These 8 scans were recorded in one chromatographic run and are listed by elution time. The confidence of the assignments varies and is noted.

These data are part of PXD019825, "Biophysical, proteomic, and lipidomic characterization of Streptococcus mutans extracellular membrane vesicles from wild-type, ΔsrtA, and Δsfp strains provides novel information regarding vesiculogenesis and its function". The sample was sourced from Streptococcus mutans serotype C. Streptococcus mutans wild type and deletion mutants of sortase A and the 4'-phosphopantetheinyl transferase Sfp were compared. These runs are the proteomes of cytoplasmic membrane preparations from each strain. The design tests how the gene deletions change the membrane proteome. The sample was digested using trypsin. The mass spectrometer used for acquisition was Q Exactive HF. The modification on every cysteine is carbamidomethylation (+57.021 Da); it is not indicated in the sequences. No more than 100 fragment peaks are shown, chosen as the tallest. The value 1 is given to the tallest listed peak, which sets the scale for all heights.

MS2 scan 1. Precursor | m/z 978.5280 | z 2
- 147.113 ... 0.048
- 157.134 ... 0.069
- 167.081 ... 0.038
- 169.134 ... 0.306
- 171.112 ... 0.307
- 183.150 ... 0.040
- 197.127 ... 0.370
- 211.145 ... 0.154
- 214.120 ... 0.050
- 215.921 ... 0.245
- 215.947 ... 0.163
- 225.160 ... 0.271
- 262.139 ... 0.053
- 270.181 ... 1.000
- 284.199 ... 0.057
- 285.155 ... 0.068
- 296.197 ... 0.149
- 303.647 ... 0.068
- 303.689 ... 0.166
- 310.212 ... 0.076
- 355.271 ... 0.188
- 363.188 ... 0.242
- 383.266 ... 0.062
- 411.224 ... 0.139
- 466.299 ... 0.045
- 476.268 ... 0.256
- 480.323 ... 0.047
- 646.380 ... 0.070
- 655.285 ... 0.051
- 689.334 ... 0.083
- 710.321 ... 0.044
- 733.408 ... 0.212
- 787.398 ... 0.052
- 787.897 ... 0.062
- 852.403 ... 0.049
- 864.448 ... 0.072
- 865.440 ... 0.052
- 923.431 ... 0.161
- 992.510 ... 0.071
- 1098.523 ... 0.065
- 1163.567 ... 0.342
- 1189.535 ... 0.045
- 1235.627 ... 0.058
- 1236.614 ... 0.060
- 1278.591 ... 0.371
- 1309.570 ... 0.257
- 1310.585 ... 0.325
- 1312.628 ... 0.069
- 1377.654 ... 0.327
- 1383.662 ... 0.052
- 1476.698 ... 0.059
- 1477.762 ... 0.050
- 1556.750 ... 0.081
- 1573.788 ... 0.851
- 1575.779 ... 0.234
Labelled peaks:
  147.11 y1+
  169.13 int PV-CO
  171.11 b2+
  183.15 int LP-CO
  197.13 int PV
  211.15 int LP
  262.14 y2+
  270.18 b3+
  284.20 int GII
  296.20 int PVV
  310.21 int VLP
  355.27 a4+
  363.19 y3+
  383.27 b4+
  411.22 int PVVD
  476.27 y4+
  480.32 b5+
  646.38 y6+
  689.33 y13++
  733.41 y7+
  787.40 y15++
  787.90 y15++ iso1
  864.45 y8+
  992.51 y9+
  1163.57 y11+
  1278.59 y12+
  1377.65 y13+
  1556.75 y15-NH3+
  1573.79 y15+
Assignment: IGVLPVVDGNQMSGIITDK
Estimated confidence: 0.99
Elemental formula: C85H146N22O28S | Backbone bonds with an ion: 15 of 18 | Observed mass: 1955.041 Da

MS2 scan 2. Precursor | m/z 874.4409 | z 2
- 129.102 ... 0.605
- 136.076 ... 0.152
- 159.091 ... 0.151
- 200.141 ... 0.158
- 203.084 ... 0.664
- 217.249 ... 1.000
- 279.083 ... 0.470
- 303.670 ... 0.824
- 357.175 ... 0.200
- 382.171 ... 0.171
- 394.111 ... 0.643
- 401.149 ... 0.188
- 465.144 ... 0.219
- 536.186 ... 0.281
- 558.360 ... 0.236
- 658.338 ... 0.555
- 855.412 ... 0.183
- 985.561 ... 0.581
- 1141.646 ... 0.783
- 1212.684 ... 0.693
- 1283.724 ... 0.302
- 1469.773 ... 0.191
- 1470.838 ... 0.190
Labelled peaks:
  129.10 y1-H2O+
  279.08 b2+
  357.18 int VEQ
  394.11 b3+
  401.15 b4-CH4SO+
  465.14 b4+
  536.19 b5+
  558.36 y5+
  985.56 y9+
  1141.65 y11+
  1212.68 y12+
  1283.72 y13+
  1469.77 y15+
Assignment: M(+15.99)MDAAAGVEQVAANIIK
Estimated confidence: 0.45
Other candidates: MM(+15.99)DAAAGVEQVAANIIK 0.45
Observed mass: 1746.867 Da

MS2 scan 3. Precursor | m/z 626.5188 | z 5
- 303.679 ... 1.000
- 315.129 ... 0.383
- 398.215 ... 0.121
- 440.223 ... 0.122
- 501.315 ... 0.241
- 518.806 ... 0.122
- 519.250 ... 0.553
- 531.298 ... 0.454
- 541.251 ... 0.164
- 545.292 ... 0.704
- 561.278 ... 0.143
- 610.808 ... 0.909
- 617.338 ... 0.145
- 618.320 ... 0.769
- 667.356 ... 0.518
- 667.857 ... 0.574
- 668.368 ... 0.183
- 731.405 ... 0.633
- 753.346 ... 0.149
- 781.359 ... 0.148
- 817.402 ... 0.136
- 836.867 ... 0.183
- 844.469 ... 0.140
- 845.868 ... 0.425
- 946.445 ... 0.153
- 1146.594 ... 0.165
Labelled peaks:
  398.22 y4+
  440.22 b8++
  545.29 b10++
  561.28 y5+
  610.81 b11++
  667.36 b12++
  667.86 b12++ iso1
  817.40 y7+
  946.45 y8+
Assignment: GVSHDLRNPLMLISGYTSQLEQQYGHGK
Estimated confidence: 0.90
Elemental formula: C136H214N40O43S | Backbone bonds with an ion: 8 of 27 | Observed mass: 3127.558 Da

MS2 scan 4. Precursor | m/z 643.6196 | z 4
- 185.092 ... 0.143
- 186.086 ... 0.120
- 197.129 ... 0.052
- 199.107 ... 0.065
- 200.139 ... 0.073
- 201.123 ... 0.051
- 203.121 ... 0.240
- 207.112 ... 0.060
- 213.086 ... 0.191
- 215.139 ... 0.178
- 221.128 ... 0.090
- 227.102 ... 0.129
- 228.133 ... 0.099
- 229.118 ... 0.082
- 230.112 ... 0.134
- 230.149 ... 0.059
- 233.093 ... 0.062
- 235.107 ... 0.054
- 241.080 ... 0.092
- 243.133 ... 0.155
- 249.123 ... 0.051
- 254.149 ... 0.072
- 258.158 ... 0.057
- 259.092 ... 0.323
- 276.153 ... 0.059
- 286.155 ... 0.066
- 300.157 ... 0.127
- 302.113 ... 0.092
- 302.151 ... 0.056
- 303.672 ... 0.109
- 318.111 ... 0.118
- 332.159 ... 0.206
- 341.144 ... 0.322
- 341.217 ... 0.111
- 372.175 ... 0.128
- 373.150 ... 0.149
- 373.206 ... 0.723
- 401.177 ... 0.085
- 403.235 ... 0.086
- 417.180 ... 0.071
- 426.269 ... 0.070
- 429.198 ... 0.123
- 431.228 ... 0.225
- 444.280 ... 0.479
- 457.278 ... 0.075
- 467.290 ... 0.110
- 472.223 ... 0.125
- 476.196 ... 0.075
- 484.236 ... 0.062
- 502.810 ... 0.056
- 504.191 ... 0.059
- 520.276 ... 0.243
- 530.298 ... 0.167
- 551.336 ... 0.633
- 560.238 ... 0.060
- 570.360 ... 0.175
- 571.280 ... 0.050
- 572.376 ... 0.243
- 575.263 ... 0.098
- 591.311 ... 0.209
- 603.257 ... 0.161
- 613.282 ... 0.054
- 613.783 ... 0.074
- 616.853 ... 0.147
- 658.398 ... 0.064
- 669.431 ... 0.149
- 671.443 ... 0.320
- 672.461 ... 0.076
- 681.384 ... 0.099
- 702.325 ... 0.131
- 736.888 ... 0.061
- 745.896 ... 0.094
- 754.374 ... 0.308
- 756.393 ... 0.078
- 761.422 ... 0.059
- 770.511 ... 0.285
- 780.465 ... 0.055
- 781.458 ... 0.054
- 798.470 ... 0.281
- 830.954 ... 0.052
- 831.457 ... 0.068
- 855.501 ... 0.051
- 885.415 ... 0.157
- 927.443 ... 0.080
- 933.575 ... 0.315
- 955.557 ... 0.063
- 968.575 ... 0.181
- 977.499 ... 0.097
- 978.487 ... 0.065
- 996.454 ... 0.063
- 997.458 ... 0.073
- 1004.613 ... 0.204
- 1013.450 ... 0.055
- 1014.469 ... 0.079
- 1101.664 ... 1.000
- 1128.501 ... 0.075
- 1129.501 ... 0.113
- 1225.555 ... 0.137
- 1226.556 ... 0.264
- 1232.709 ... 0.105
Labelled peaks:
  230.15 b2+
  300.16 int ELG
  332.16 int PAY
  341.22 int NLL
  372.18 int LEE
  426.27 y4-H2O+
  429.20 int GLEE
  431.23 int PAYV
  444.28 y4+
  457.28 b4+
  467.29 y8++
  502.81 y9++
  530.30 int PAYVV
  551.34 y10++
  570.36 b5+
  572.38 y5+
  616.85 y11++
  669.43 b6+
  671.44 y6+
  681.38 y12++
  736.89 y13-H2O++
  745.90 y13++
  770.51 y7+
  780.47 b7-H2O+
  798.47 b7+
  830.95 y15++
  831.46 y15++ iso1
  933.58 y8+
  968.58 b9+
  1004.61 y9+
  1101.66 y10+
  1232.71 y11+
Assignment: TKNLLVELGLEEMPAYVVKPSIK
Estimated confidence: 0.99
Elemental formula: C118H199N27O34S | Backbone bonds with an ion: 17 of 22 | Observed mass: 2570.449 Da
Likely also present: VMADWVPDQMYAFPEK [z=3] - y2+ 276.15, b3+ 302.15, y3+ 373.21, b4+ 417.18, y4+ 520.28, y5+ 591.31, b5+ 603.26, b6+ 702.33, y6+ 754.37, y7+ 885.42, y9+ 1128.50, y10+ 1225.56

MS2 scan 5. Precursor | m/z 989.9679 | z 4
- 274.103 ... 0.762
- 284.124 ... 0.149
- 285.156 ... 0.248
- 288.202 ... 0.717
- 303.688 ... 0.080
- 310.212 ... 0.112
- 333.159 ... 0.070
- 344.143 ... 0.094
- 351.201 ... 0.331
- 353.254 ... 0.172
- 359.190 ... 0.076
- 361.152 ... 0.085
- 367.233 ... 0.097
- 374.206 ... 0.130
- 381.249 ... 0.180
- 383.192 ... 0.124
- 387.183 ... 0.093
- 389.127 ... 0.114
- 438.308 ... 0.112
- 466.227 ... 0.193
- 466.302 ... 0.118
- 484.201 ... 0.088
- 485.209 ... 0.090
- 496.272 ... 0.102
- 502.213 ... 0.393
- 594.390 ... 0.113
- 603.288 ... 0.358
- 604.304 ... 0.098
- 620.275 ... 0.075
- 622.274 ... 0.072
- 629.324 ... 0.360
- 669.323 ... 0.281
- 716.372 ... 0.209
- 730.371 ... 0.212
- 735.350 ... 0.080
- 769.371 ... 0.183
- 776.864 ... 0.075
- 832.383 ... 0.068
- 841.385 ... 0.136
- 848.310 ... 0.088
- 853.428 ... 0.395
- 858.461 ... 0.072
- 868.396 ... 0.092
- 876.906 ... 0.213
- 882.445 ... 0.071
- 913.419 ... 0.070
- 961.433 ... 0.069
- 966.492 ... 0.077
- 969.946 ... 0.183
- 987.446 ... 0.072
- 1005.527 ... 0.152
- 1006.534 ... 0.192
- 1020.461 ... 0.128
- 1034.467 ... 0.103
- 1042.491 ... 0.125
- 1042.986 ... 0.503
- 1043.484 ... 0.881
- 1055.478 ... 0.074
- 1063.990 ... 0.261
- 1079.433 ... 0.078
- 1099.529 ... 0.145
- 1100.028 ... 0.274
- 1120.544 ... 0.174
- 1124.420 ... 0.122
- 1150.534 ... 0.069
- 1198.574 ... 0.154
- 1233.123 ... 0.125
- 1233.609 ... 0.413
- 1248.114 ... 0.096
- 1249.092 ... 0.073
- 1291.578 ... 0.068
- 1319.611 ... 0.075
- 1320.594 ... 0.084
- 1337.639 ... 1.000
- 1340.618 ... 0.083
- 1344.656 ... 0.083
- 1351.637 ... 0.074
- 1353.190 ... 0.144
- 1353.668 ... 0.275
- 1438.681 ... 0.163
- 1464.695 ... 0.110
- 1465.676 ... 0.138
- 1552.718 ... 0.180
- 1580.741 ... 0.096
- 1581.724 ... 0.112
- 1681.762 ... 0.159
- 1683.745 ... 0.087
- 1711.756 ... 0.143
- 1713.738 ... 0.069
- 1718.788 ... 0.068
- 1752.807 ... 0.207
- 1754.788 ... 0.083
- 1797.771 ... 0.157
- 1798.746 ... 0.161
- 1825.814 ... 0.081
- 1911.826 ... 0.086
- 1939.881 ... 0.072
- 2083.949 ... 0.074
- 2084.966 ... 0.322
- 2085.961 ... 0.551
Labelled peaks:
  310.21 int PIV
  333.16 a4+
  351.20 y3+
  361.15 b4+
  367.23 int PIVG
  438.31 int KPIV
  466.23 y4+
  466.30 int PIVGV
  603.29 y5+
  622.27 int PCNIH
  669.32 y11++
  716.37 y6+
  776.86 y13++
  832.38 y14-H2O++
  841.39 y14++
  848.31 b8+
  853.43 y7+
  868.40 y15-NH3++
  876.91 y15++
  961.43 y16-NH3++
  969.95 y16++
  1020.46 y17++
  1055.48 y18-NH3++
  1063.99 y18++
  1120.54 y19++
  1124.42 b10+
  1198.57 y21++
  1248.11 y22++
  1319.61 y11-H2O+
  1320.59 y11-NH3+
  1337.64 y11+
  1344.66 y24-NH3++
  1353.19 y24++
  1438.68 y12+
  1552.72 y13+
  1681.76 y14+
  1752.81 y15+
Assignment: ATGMQDEDFEKPIVGVISTWAENTPCNIHLHDFGK
Estimated confidence: 0.99
Elemental formula: C174H262N46O56S2 | Backbone bonds with an ion: 20 of 34 | Observed mass: 3955.842 Da

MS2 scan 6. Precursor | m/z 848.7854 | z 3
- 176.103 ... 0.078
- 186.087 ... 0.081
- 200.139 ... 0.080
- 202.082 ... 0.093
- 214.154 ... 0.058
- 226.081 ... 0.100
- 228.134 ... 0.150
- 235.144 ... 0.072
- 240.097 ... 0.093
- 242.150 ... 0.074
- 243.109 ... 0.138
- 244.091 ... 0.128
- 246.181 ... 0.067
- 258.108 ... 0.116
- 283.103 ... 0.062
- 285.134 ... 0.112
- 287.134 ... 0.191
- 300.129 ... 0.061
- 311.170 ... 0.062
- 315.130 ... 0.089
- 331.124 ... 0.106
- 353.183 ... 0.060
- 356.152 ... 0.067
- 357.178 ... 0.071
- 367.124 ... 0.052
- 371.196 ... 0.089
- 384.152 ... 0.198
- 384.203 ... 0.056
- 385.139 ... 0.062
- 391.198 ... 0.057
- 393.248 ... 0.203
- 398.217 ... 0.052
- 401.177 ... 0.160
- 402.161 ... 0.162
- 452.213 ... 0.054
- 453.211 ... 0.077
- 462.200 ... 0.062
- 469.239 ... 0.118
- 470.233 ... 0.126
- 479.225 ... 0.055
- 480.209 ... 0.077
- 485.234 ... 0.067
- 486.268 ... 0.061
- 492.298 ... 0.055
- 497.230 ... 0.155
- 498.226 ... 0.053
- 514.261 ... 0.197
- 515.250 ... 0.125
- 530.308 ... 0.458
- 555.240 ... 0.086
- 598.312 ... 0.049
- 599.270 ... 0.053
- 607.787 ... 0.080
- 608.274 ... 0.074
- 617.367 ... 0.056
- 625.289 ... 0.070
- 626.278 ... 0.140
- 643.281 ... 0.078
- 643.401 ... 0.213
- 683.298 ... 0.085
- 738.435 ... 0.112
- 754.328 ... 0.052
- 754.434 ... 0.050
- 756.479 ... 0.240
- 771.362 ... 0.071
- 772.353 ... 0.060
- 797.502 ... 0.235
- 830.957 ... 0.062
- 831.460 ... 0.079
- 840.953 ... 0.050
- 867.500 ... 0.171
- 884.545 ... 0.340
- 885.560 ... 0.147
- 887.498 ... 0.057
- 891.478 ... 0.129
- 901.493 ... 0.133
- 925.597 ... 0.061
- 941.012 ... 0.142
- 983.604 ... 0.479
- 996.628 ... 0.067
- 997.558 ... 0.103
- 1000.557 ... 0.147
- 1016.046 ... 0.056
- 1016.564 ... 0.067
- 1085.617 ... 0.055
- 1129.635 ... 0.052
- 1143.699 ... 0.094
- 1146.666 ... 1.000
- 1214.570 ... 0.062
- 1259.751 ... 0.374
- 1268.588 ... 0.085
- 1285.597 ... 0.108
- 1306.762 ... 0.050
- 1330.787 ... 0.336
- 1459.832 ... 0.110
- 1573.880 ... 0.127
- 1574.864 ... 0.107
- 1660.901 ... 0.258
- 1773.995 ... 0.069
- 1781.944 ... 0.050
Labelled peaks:
  186.09 int GQ
  200.14 int NL-CO
  202.08 int SN
  214.15 int QL-CO
  226.08 int NE-H2O
  228.13 int NL
  240.10 int EQ-H2O
  242.15 int QL
  243.11 int QN
  244.09 int NE
  246.18 y2+
  258.11 int EQ
  285.13 int HF
  287.13 b3+
  300.13 int GQN
  315.13 int NEA
  331.12 int SNE
  357.18 int NLE
  384.15 b4-NH3+
  384.20 int HFV
  391.20 int YVQ
  393.25 y3+
  398.22 int LHF
  401.18 b4+
  402.16 int SNEA
  485.23 int QNLE
  486.27 a5+
  497.23 b5-NH3+
  514.26 b5+
  530.31 y4+
  625.29 b6-H2O+
  626.28 b6-NH3+
  754.33 b7-NH3+
  756.48 y6+
  771.36 b7+
  830.96 y14++
  831.46 y14++ iso1
  867.50 y7-NH3+
  884.55 y7+
  887.50 y15++
  983.60 y8+
  1016.05 y17++
  1129.64 y9-NH3+
  1146.67 y9+
  1214.57 b11+
  1259.75 y10+
  1268.59 b12-NH3+
  1285.60 b12+
  1330.79 y11+
  1459.83 y12+
  1573.88 y13+
  1660.90 y14+
  1774.00 y15+
Assignment: TGQNLEQLSNEAIYVQLLHFVK
Estimated confidence: 0.99
Elemental formula: C115H182N30O35 | Backbone bonds with an ion: 16 of 21 | Observed mass: 2543.334 Da

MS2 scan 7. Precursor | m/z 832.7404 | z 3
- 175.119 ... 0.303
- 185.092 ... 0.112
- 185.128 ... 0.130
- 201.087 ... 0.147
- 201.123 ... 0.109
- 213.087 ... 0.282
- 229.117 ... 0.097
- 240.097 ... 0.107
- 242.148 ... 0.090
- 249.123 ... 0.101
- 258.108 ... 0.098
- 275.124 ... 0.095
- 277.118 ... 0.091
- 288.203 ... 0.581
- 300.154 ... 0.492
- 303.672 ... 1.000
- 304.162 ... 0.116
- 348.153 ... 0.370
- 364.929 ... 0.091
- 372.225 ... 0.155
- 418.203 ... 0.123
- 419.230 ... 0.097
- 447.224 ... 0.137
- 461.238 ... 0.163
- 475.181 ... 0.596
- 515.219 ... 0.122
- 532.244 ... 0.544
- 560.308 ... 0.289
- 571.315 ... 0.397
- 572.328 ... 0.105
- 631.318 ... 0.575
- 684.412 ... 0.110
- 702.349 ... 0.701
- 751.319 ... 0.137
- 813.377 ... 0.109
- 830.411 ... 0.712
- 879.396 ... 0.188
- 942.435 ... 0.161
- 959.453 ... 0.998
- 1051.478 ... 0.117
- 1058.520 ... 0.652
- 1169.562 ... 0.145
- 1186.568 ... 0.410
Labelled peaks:
  175.12 y1+
  185.09 int PD-CO
  201.09 int AE
  201.12 int VE-CO
  213.09 int PD
  229.12 int VE
  240.10 int EQ-H2O
  242.15 int LQ
  249.12 int EF-CO
  258.11 int EQ
  277.12 int EF
  300.15 b3+
  304.16 y2+
  348.15 int AEF
  418.20 y3+
  419.23 a4+
  447.22 b4+
  461.24 int AEFL
  475.18 int PDFD
  515.22 y4-NH3+
  532.24 y4+
  560.31 b5+
  631.32 y5+
  702.35 y6+
  813.38 y7-NH3+
  830.41 y7+
  942.44 y8-NH3+
  959.45 y8+
  1058.52 y9+
  1169.56 y10-NH3+
  1186.57 y10+
Assignment: VAEFLPDFDYLQVEQAVNNER
Estimated confidence: 0.99
Elemental formula: C112H166N28O37 | Backbone bonds with an ion: 13 of 20 | Observed mass: 2495.199 Da

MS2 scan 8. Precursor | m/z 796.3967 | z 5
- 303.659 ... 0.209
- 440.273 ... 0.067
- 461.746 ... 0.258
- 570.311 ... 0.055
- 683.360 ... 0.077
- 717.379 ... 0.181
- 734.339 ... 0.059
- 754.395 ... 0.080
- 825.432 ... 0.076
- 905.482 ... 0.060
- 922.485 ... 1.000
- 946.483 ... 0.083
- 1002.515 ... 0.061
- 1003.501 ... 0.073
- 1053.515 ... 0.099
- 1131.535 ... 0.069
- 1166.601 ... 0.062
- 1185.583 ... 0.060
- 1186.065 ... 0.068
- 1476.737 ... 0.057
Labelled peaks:
  440.27 y3+
  461.75 y8++
  570.31 b5+
  683.36 y5+
  717.38 b6+
  754.40 y6+
  825.43 y7+
  922.49 y8+
  1002.52 b9+
  1003.50 y17++
Assignment: VVIEEFLDGEEFSLFAFVNGDKFYIM(+15.99)PAAQDHKR
Estimated confidence: 0.90
Elemental formula: C184H269N43O54S | Backbone bonds with an ion: 9 of 33 | Observed mass: 3976.947 Da